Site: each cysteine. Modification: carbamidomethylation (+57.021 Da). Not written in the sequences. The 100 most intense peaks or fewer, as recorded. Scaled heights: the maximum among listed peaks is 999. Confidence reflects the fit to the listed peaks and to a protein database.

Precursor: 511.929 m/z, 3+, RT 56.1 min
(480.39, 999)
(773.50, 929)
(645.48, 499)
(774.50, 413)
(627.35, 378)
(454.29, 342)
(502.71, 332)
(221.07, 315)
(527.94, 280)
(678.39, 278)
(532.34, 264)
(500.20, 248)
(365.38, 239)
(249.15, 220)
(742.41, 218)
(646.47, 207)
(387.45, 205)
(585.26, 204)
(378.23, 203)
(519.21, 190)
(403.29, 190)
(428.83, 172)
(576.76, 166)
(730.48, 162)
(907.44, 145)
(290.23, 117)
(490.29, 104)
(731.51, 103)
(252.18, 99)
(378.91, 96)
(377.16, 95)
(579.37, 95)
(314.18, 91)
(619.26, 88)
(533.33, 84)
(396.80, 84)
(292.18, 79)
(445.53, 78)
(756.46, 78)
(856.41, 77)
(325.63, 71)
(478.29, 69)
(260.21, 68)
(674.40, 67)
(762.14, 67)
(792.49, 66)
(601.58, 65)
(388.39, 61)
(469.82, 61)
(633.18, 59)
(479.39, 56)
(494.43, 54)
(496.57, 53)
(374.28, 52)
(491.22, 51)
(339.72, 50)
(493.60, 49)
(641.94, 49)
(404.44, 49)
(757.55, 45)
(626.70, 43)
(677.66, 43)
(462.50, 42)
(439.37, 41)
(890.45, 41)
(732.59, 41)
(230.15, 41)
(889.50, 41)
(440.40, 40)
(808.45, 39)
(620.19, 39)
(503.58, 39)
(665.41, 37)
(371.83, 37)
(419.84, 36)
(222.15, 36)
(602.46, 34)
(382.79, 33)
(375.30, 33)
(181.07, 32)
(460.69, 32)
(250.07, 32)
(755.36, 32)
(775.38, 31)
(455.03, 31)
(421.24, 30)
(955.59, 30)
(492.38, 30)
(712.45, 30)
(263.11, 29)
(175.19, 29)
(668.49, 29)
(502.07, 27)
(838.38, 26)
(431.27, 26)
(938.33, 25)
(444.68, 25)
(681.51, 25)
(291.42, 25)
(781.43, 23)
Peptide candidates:
  GEAHLAVNDFDLAR(+6.02) (99%)
Mods: a heavy SILAC label on R14
Molecular formula: C60[13C]6H102N20O22
Calculated mass: 1532.7679 Da
Matched intensity: 39%
Backbone bonds with an ion: 9 of 13
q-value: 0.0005
Source protein: Peptidyl-prolyl cis-trans isomerase FKBP4 (Fkbp4, P30416)
Residues: 360-373
Measured neutral mass: 1532.765 Da
Peaks accounted for:
181.07	y1
230.15	a3
252.18	y2
290.23	b6(2+)
314.18	y5(2+)
339.72	b7(2+)
365.38	y3
377.16	b4-H2O
396.80	b8(2+)
428.83	y7(2+)
454.29	b9(2+)
478.29	y8(2+)
480.39	y4
490.29	b5-H2O
527.94	b10(2+)
576.76	b11-NH3(2+) or b11-H2O(2+)
579.37	b6
585.26	b11(2+)
627.35	y5
674.40	y12(2+)
678.39	b7
742.41	y6
792.49	b8
856.41	y7
907.44	b9
955.59	y8

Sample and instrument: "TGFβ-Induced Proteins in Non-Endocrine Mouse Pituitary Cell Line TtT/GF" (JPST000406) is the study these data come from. Biological source: Mus musculus. TtT/GF cells SILAC-labelled (light Arg/Lys vs 13C6 Arg/Lys); vehicle (light) mixed with TGFβ or SB431542 (heavy) samples; proteins fractionated into about 24 fractions; LC-MS/MS on LTQ Orbitrap. Conditions of this sample: strain: TtT/GF; material: cultured cells; silac mix: vehicle (light) and TGFβ (heavy); fraction: fraction 4. For digestion, trypsin was used. The peptides were measured on LTQ Orbitrap. Fragment masses are of low resolution, good to about 0.5 m/z.